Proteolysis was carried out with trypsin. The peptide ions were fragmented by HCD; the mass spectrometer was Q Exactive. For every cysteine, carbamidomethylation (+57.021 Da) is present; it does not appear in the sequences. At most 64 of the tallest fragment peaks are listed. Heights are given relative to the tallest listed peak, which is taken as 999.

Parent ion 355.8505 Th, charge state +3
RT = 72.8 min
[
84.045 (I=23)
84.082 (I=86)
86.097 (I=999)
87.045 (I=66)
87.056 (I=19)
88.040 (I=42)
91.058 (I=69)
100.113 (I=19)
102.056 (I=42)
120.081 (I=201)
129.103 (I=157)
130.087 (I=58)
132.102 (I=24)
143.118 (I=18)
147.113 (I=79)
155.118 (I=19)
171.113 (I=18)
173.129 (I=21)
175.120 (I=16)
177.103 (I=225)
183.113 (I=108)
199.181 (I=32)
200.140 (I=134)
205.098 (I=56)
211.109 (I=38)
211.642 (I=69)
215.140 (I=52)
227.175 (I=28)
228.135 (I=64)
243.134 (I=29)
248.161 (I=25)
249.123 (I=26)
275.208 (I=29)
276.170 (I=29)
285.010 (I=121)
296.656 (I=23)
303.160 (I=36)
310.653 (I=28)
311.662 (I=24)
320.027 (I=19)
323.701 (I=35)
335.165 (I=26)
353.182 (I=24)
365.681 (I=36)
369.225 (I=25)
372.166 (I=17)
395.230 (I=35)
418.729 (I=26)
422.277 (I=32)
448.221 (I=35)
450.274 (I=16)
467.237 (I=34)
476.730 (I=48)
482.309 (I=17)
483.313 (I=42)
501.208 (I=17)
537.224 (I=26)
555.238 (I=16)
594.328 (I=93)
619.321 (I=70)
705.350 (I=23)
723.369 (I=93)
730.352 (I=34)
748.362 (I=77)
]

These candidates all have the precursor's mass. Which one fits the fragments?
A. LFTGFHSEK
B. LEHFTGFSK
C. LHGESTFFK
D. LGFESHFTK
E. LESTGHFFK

Candidate D, LGFESHFTK. Series b and y, matched ions: 2 for A, 3 for B, 2 for C, 8 for D and 3 for E.

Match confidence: confident, 99%
Peaks accounted for: 86.097: immonium L/I, 177.103: internal GF-CO, 120.081: immonium F, 129.103: y1-H2O, 84.082: immonium K-NH3, 147.113: y1, 748.362: y6, 619.321: y5, 130.087: y1-NH3, 205.098: internal GF, 476.730: y8++, 102.056: immonium E, 365.681: y6-H2O++, 448.221: y7++, 395.230: y3, 730.352: y6-H2O, 249.123: internal FT, 248.161: y2, 84.045: immonium E-H2O, 171.113: b2, 143.118: a2, 372.166: internal SHF, 501.208: internal FESH